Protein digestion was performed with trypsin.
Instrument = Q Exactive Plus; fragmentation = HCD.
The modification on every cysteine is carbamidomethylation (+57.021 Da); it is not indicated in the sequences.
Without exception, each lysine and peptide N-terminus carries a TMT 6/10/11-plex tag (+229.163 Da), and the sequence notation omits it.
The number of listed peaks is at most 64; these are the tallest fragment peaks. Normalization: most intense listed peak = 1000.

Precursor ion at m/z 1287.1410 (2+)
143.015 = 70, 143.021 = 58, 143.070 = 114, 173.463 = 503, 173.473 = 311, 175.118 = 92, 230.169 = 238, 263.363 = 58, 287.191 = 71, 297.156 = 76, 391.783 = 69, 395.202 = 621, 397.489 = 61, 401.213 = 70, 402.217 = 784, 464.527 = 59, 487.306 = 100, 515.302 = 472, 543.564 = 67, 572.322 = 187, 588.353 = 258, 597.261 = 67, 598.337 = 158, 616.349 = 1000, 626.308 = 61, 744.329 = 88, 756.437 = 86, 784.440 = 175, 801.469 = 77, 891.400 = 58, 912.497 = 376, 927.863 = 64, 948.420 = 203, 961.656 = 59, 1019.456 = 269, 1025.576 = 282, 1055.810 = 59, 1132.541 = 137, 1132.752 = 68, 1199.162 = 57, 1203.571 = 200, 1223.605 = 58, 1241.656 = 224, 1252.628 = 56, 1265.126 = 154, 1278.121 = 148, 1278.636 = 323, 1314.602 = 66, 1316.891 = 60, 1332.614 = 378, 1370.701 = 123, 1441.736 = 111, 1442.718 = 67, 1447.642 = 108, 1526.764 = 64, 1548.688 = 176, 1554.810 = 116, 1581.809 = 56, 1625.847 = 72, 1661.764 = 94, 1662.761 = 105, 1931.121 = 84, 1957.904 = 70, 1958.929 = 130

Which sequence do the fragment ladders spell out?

Precursor m/z = 1287.1410, charge = 2+, neutral mass = 2572.267 Da.

y series | from C-terminus | start H2O + H+ (19.018):
y1 175.118: +156.100 = R
y3 395.202: +220.084 = maybe G + Y; order not shown
y5 597.261: +202.059 = maybe A + M, or D + S; order not shown
y6 744.329: +147.068 = F
y7 891.400: +147.071 = F
y8 948.420: +57.020 = G
y9 1019.456: +71.036 = A
y10 1132.541: +113.085 = L/I
y11 1203.571: +71.030 = A
y12 1332.614: +129.043 = E
y13 1447.642: +115.028 = D
y14 1548.688: +101.046 = T
y15 1661.764: +113.076 = L/I
y 1957.904: +296.140 = a gap, left open
Beyond the last y ion, up to the whole peptide (MH+): 615.37 = a gap, left open

b ions, from the N-terminus, starting at a proton (1.007):
b1 287.191: +286.184 = G with the terminal +229.16
b2 402.217: +115.026 = D
b3 515.302: +113.085 = L/I
b4 616.349: +101.047 = T
b6 784.440: +168.091 = maybe A + P; order not shown
b7 912.497: +128.057 = Q
b8 1025.576: +113.079 = L/I
b10 1241.656: +216.080 = maybe D + T, or E + S; order not shown
b11 1370.701: +129.045 = E
b12 1441.736: +71.035 = A
b13 1554.810: +113.074 = L/I
b14 1625.847: +71.037 = A

Putting the steps together: GDLT[gap 168.091]QLTDEALAGFF[gap 202.059][gap 220.084]R. This is not a full sequence. Any L could be I.

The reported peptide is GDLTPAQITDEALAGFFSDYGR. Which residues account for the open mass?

- PA: calculated 168.090, observed 168.091
- SD: calculated 202.059, observed 202.059
- YG: calculated 220.085, observed 220.084
Its calculated mass is 2572.265 Da, and the precursor gives 2572.267.

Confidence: 0.99
Explained peaks:
175.118 → y1
395.202 → y3
597.261 → y5
744.329 → y6
891.400 → y7
948.420 → y8
1019.456 → y9
1132.541 → y10
1203.571 → y11
1332.614 → y12
1447.642 → y13
1548.688 → y14
1661.764 → y15
1957.904 → y18
287.191 → b1
402.217 → b2
515.302 → b3
616.349 → b4
784.440 → b6
912.497 → b7
1025.576 → b8
1241.656 → b10
1370.701 → b11
1441.736 → b12
1554.810 → b13
1625.847 → b14
1314.602 → y12-H2O
598.337 → b4-H2O
487.306 → a3
588.353 → a4
1278.121 → prec-H2O^2+
1278.636 → prec-NH3^2+
297.156 → internal-PAQ
626.308 → internal-PAQITD
230.169 → intact tag
1662.761 → y15 isotope